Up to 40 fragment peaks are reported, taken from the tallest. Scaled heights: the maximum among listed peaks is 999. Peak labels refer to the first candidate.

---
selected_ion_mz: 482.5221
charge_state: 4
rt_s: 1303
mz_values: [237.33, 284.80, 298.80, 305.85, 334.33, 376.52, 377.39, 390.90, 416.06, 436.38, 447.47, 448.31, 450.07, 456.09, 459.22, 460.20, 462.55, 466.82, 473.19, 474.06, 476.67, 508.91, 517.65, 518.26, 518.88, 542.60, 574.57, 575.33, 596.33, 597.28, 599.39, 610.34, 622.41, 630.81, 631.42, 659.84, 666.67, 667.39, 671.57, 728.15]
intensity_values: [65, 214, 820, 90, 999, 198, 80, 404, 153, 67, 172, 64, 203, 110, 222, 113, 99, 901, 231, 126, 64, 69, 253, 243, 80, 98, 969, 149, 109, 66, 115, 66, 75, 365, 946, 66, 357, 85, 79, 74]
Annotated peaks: 376.52 y1 +K(+229.16), 610.34 y3 +PH, 305.85 y3++, 436.38 y5++ +M(+15.99)N, 517.65 y6++ +Y, 574.57 y7++ +L, 630.81 y8++ +I, 666.67 y9++ +A, 459.22 b2 +(+229.16)-TQ, 596.33 b3 +H, 298.80 b3++, 667.39 b4 +A, 334.33 b4++, 390.90 b5++ +I, 447.47 b6++ +L
Proposed peptide: (+229.16)-TQHAILYM(+15.99)NPHK(+229.16)
P(correct): 0.98
Mods: a TMT 6/10/11-plex tag on the N-terminus, oxidation on M8 and a TMT 6/10/11-plex tag on K12
Elemental formula: C81[13C]8H141N21[15N]2O22S
Theoretical neutral mass: 1926.0551 Da
Error: +2.2 ppm
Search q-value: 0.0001
Taxon: Homo sapiens
Stretches of unproven order: T1-Q2, M8-N9, P10-H11

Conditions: The origin of the sample is Homo sapiens. Recorded for this sample: run type: fraction series; strain: Jurkat; material: cells; health: T-cell acute lymphoblastic leukemia cell line; time: 4 hours; tmt channels: vehicle (DMSO) x3, ALV1 1 µM, ALV2 1 µM; fraction: 3. The digest was prepared with trypsin. Mass spectrometer: Orbitrap Fusion Lumos. Fragmentation method: CID. Fragment masses are of low resolution, good to about 0.5 m/z.